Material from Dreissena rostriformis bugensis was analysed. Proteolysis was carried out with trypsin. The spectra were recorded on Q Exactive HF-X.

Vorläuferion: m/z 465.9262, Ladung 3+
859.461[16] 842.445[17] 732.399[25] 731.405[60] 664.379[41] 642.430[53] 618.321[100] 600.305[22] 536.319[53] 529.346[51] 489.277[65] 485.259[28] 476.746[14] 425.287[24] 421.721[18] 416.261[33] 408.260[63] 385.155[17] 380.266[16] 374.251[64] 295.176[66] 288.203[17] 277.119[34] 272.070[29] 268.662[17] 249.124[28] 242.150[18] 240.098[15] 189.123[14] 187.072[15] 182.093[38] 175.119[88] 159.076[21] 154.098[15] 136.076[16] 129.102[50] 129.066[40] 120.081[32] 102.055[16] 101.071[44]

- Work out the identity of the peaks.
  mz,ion
175.119,y1+
374.251,y3+
489.277,y4+
618.321,y5+
731.405,y6+
859.461,y7+
600.305,y5-H2O+
842.445,y7-NH3+
421.721,y7-NH3++
485.259,y8-H2O++
101.071,Q immonium
102.055,E immonium

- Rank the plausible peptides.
  [Gln->pyro-Glu]-QALLQQLEDAKR - high